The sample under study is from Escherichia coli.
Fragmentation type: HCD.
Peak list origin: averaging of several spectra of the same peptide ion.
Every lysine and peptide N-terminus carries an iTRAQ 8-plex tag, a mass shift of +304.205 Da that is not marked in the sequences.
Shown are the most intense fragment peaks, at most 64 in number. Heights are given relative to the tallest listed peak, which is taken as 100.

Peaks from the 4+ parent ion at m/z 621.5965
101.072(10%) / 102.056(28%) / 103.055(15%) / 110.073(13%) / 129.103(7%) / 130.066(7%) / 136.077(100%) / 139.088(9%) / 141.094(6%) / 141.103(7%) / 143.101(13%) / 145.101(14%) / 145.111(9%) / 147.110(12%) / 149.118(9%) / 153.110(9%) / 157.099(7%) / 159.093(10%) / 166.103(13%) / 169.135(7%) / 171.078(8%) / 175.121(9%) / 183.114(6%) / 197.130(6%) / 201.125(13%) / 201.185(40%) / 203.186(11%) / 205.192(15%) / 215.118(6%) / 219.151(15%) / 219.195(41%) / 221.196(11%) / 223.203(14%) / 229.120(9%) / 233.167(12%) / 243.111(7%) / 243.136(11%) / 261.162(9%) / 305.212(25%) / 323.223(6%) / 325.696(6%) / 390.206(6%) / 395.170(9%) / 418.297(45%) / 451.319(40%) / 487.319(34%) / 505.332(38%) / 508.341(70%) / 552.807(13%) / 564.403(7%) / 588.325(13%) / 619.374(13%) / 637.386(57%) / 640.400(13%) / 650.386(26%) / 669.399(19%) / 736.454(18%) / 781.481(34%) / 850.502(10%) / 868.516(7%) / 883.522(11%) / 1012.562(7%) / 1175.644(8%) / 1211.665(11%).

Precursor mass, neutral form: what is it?
From (m/z − 1.00728) × 4 we get 2482.357 Da.

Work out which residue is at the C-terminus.
It is lysine (K).

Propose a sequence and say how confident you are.
ISYISTGGGAFLEFVEGK, probability 0.99

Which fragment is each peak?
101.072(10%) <n/a> / 102.056(28%) <immonium E> / 103.055(15%) <n/a> / 110.073(13%) <n/a> / 129.103(7%) <n/a> / 130.066(7%) <n/a> / 136.077(100%) <immonium Y> / 139.088(9%) <n/a> / 141.094(6%) <n/a> / 141.103(7%) <n/a> / 143.101(13%) <n/a> / 145.101(14%) <n/a> / 145.111(9%) <n/a> / 147.110(12%) <n/a> / 149.118(9%) <n/a> / 153.110(9%) <n/a> / 157.099(7%) <n/a> / 159.093(10%) <n/a> / 166.103(13%) <n/a> / 169.135(7%) <n/a> / 171.078(8%) <n/a> / 175.121(9%) <n/a> / 183.114(6%) <internal IS-H2O> / 197.130(6%) <n/a> / 201.125(13%) <internal IS> / 201.185(40%) <n/a> / 203.186(11%) <n/a> / 205.192(15%) <n/a> / 215.118(6%) <n/a> / 219.151(15%) <n/a> / 219.195(41%) <n/a> / 221.196(11%) <n/a> / 223.203(14%) <n/a> / 229.120(9%) <internal VE> / 233.167(12%) <internal FL-CO> / 243.111(7%) <internal GGGA> / 243.136(11%) <internal LE> / 261.162(9%) <internal FL> / 305.212(25%) <tag ion> / 323.223(6%) <n/a> / 325.696(6%) <n/a> / 390.206(6%) <internal FLE> / 395.170(9%) <n/a> / 418.297(45%) <b1> / 451.319(40%) <y1> / 487.319(34%) <b2-H2O> / 505.332(38%) <b2> / 508.341(70%) <y2> / 552.807(13%) <n/a> / 564.403(7%) <n/a> / 588.325(13%) <n/a> / 619.374(13%) <y3-H2O> / 637.386(57%) <y3> / 640.400(13%) <a3> / 650.386(26%) <b3-H2O> / 669.399(19%) <n/a> / 736.454(18%) <y4> / 781.481(34%) <b4> / 850.502(10%) <b5-H2O> / 868.516(7%) <b5> / 883.522(11%) <y5> / 1012.562(7%) <y6> / 1175.644(8%) <n/a> / 1211.665(11%) <b10>.